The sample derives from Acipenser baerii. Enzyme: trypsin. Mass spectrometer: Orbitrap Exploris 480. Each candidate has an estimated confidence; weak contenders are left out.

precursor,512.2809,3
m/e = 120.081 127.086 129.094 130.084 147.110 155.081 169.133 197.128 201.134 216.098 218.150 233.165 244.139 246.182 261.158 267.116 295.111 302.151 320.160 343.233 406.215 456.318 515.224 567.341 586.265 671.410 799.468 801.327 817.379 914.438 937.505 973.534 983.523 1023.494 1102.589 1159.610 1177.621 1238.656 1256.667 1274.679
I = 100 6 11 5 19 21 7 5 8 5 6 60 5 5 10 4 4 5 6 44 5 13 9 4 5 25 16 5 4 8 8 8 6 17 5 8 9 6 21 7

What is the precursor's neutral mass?
1533.821 Da, i.e. (m/z − 1.00728) × 3.

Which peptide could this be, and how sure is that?
FLPGFSSGASQLPVK
Confidence: very strong, 99%

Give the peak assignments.
immonium F 120.081
internal PG-CO 127.086
y1-NH3 130.084
y1 147.110
internal PG 155.081
internal PV-CO 169.133
internal PV 197.128
internal SQ 216.098
a2 233.165
y2 246.182
b2 261.158
internal PGF 302.151
y3 343.233
y4 456.318
y6 671.410
y8 799.468
y10 973.534
y11-H2O 1102.589
y12-H2O 1159.610
y12 1177.621
y13-H2O 1256.667
y13 1274.679

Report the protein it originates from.
Guanylate cyclase (EOD39_8564, A0A662YZ26, Acipenser ruthenus), residues 1787 to 1801; number of other genes with the same peptide: 2.

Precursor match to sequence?
The theoretical m/z is 512.2803, which gives an error of +1.1 ppm.